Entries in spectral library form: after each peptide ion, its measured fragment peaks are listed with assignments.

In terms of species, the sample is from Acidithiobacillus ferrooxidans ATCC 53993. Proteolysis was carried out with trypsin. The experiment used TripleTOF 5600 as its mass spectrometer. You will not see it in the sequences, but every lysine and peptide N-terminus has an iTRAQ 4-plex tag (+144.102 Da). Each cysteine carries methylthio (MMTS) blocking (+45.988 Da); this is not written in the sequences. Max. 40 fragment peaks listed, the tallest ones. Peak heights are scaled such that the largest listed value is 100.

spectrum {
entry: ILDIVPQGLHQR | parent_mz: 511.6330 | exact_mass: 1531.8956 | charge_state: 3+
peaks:
Masse 486.303 Int. 100 [b3]
Masse 835.449 Int. 32 [y7]
Masse 610.337 Int. 20 [y5]
Masse 599.382 Int. 19 [b4]
Masse 738.393 Int. 15 [y6]
Masse 145.110 Int. 13 [whole tag]
Masse 258.193 Int. 12 [b1]
Masse 110.072 Int. 8 [immonium H]
Masse 283.139 Int. 8 [internal-PQG]
Masse 721.372 Int. 7 [y6-NH3]
Masse 371.276 Int. 7 [b2]
Masse 423.209 Int. 6 [y3-NH3]
Masse 303.177 Int. 6 [y2]
Masse 440.233 Int. 6 [y3]
Masse 230.198 Int. 6 [a1]
Masse 818.420 Int. 6 [y7-NH3]
Masse 266.124 Int. 5 [internal-HQ]
Masse 571.388 Int. 5 [a4]
Masse 601.361 Int. 5
Masse 698.454 Int. 5 [b5]
Masse 175.119 Int. 5 [y1]
Masse 308.169 Int. 4 [internal-GLH]
Masse 226.117 Int. 4 [internal-PQ]
Masse 391.207 Int. 4
Masse 692.344 Int. 4
Masse 419.205 Int. 4
Masse 800.418 Int. 4
Masse 436.229 Int. 4 [internal-QGLH]
Masse 835.446 Int. 4
Masse 454.314 Int. 4
Masse 593.310 Int. 4 [y5-NH3]
Masse 800.405 Int. 3
Masse 286.150 Int. 3 [y2-NH3]
Masse 466.236 Int. 3
Masse 661.336 Int. 3 [internal-PQGLHQ]
Masse 505.284 Int. 3
Masse 533.282 Int. 3 [internal-PQGLH]
Masse 290.160 Int. 3
Masse 438.244 Int. 3
Masse 553.317 Int. 3 [y4]
}
Assignment confidence: 0.99

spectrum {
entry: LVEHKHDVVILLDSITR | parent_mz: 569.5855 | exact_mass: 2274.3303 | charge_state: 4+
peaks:
Masse 1147.634 Int. 100 [b7]
Masse 476.280 Int. 72 [y4]
Masse 591.306 Int. 61 [y5]
Masse 704.392 Int. 55 [y6]
Masse 383.216 Int. 52 [b7+++]
Masse 301.197 Int. 46
Masse 1245.709 Int. 42
Masse 856.463 Int. 37
Masse 817.472 Int. 35 [y7]
Masse 486.299 Int. 30 [b3]
Masse 110.071 Int. 30 [immonium H]
Masse 145.110 Int. 27
Masse 1145.613 Int. 27
Masse 1003.530 Int. 26
Masse 259.141 Int. 24 [y2-NH3]
Masse 1345.774 Int. 23 [b9]
Masse 448.279 Int. 22 [b5++]
Masse 927.506 Int. 21
Masse 1246.693 Int. 21 [b8]
Masse 525.304 Int. 19
Masse 890.454 Int. 19
Masse 352.193 Int. 18
Masse 175.117 Int. 18 [y1]
Masse 159.094 Int. 17
Masse 497.317 Int. 17
Masse 662.346 Int. 17 [internal-HKHD]
Masse 930.561 Int. 17 [y8]
Masse 273.203 Int. 17
Masse 258.196 Int. 16 [b1]
Masse 291.215 Int. 16
Masse 369.220 Int. 14
Masse 1218.694 Int. 13
Masse 1317.768 Int. 13 [a9]
Masse 751.463 Int. 13
Masse 1004.609 Int. 12
Masse 253.091 Int. 12 [internal-HD]
Masse 228.184 Int. 12
Masse 416.237 Int. 12 [b8+++]
Masse 357.258 Int. 12 [b2]
Masse 1442.878 Int. 12
}
Assignment confidence: 0.99

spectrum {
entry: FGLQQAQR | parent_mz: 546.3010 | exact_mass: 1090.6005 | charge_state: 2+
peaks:
Masse 947.508 Int. 100
Masse 1091.597 Int. 75 [precursor]
Masse 800.424 Int. 42 [y7]
Masse 703.334 Int. 33
Masse 574.296 Int. 32
Masse 291.214 Int. 23
Masse 590.344 Int. 23 [b4]
Masse 673.421 Int. 20
Masse 562.359 Int. 20
Masse 145.110 Int. 20 [whole tag]
Masse 630.328 Int. 18 [y5]
Masse 462.289 Int. 17 [b3]
Masse 461.316 Int. 17
Masse 459.258 Int. 16
Masse 634.315 Int. 15
Masse 563.257 Int. 14
Masse 674.391 Int. 13
Masse 374.211 Int. 13 [y3]
Masse 718.423 Int. 13
Masse 175.119 Int. 12 [y1]
Masse 514.224 Int. 11
Masse 671.409 Int. 11
Masse 656.381 Int. 11
Masse 245.130 Int. 10
Masse 468.267 Int. 10
Masse 360.195 Int. 10
Masse 405.205 Int. 10
Masse 328.143 Int. 10
Masse 556.301 Int. 10
Masse 434.268 Int. 9
Masse 941.537 Int. 9
Masse 240.101 Int. 9
Masse 286.146 Int. 9 [y2-NH3]
Masse 339.142 Int. 9
Masse 387.190 Int. 9
Masse 599.372 Int. 9
Masse 616.301 Int. 9
Masse 930.492 Int. 9
Masse 476.265 Int. 9
Masse 384.197 Int. 8
}
Assignment confidence: 0.98

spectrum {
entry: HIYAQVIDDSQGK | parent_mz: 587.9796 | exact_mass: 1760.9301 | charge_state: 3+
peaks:
Masse 757.406 Int. 100 [b5]
Masse 348.236 Int. 96 [y2]
Masse 629.348 Int. 91
Masse 793.377 Int. 71 [y6]
Masse 558.315 Int. 67 [b3]
Masse 282.168 Int. 54 [b1]
Masse 395.247 Int. 54 [b2]
Masse 563.321 Int. 46 [y4]
Masse 646.377 Int. 37
Masse 906.460 Int. 35 [y7]
Masse 459.264 Int. 32 [y3-NH3]
Masse 678.342 Int. 32 [y5]
Masse 856.480 Int. 31 [b6]
Masse 291.215 Int. 27 [y1]
Masse 775.370 Int. 19 [y6-H2O]
Masse 530.327 Int. 17 [a3]
Masse 145.109 Int. 17 [whole tag]
Masse 729.414 Int. 17 [a5]
Masse 476.300 Int. 17 [y3]
Masse 757.402 Int. 15
Masse 660.345 Int. 11 [y5-H2O]
Masse 136.076 Int. 11 [immonium Y]
Masse 510.271 Int. 11
Masse 458.286 Int. 10 [y3-H2O]
Masse 367.258 Int. 10 [a2]
Masse 288.207 Int. 10
Masse 629.351 Int. 9 [b4]
Masse 101.073 Int. 9
Masse 546.298 Int. 9 [y4-NH3]
Masse 231.063 Int. 8
Masse 530.313 Int. 8
Masse 601.352 Int. 8
Masse 179.063 Int. 8
Masse 888.441 Int. 8 [y7-H2O]
Masse 1030.542 Int. 8
Masse 273.167 Int. 8
Masse 828.472 Int. 8
Masse 855.412 Int. 8
Masse 643.307 Int. 8
Masse 558.308 Int. 7
}
Assignment confidence: 0.99

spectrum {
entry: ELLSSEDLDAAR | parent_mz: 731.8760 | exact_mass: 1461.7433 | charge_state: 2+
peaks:
Masse 1462.746 Int. 100
Masse 963.442 Int. 84 [y9]
Masse 1318.652 Int. 84
Masse 1189.608 Int. 68 [y11]
Masse 274.154 Int. 60 [b1]
Masse 387.238 Int. 59 [b2]
Masse 545.310 Int. 50 [y5]
Masse 317.191 Int. 43 [y3]
Masse 246.159 Int. 40 [y2]
Masse 1076.484 Int. 38
Masse 876.384 Int. 34
Masse 229.136 Int. 25
Masse 1146.575 Int. 20 [b9]
Masse 500.311 Int. 19 [b3]
Masse 674.394 Int. 17 [b5]
Masse 145.111 Int. 17 [whole tag]
Masse 789.395 Int. 17
Masse 918.460 Int. 17 [b7]
Masse 175.119 Int. 17 [y1]
Masse 291.216 Int. 16
Masse 714.372 Int. 15
Masse 672.313 Int. 13
Masse 746.436 Int. 13
Masse 559.305 Int. 13
Masse 660.363 Int. 12
Masse 612.366 Int. 12
Masse 882.422 Int. 12
Masse 412.219 Int. 11
Masse 699.904 Int. 11
Masse 761.382 Int. 10
Masse 415.174 Int. 10
Masse 444.280 Int. 10
Masse 690.337 Int. 10
Masse 887.501 Int. 10
Masse 997.496 Int. 10
Masse 1227.702 Int. 10
Masse 1301.640 Int. 10
Masse 276.162 Int. 10
Masse 751.398 Int. 10
Masse 771.360 Int. 10 [y7-H2O]
}
Assignment confidence: 0.99